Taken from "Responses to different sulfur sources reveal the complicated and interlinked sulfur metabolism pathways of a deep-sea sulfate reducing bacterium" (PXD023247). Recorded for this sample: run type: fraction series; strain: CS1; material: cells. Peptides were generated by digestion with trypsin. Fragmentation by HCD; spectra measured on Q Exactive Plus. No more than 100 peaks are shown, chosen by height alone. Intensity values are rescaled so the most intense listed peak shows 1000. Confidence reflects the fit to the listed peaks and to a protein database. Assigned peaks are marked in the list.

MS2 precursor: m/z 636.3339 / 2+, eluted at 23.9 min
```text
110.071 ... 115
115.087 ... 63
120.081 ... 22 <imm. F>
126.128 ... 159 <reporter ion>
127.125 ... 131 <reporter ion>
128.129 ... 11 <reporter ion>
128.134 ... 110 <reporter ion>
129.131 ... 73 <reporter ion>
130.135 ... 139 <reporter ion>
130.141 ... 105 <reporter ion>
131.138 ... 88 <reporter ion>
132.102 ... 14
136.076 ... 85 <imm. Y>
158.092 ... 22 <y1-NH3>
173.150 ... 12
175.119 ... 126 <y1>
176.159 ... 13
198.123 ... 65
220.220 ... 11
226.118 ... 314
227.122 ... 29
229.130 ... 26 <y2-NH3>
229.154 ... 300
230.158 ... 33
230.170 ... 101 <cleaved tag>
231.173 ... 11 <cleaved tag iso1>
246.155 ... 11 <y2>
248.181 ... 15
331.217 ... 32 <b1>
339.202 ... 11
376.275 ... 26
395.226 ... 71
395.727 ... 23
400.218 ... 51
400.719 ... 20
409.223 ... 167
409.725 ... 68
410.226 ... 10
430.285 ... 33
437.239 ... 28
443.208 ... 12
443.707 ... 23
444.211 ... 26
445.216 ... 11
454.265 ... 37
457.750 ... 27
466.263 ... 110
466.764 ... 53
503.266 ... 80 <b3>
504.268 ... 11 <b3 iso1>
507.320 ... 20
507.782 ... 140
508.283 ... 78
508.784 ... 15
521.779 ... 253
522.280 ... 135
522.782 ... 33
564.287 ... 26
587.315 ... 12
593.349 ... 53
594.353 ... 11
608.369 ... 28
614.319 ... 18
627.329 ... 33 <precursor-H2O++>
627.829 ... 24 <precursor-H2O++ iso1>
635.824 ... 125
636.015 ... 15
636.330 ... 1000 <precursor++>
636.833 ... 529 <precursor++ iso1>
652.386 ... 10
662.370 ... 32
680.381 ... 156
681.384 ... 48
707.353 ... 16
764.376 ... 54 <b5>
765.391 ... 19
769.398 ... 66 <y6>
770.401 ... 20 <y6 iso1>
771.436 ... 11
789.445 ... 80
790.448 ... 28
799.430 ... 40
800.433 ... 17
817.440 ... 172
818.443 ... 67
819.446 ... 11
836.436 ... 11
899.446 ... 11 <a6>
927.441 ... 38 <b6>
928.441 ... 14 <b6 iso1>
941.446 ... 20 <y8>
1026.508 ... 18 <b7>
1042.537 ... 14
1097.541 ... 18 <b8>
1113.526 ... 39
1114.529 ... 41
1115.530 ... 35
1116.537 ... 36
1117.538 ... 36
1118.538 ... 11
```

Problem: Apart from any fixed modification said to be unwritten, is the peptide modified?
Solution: Yes, it has a TMT 6/10/11-plex tag on the N-terminus.

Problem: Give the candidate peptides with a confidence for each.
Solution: [TMT6plex]-TGDFNYVAR
Estimated confidence: near certain, 99%
Next best: -

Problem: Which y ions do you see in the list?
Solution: y1, y2, y6 and y8.

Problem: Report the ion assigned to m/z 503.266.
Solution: The peak at m/z 503.266 is the ion b3, which here means the first 3 residues (TGD), charge 1+.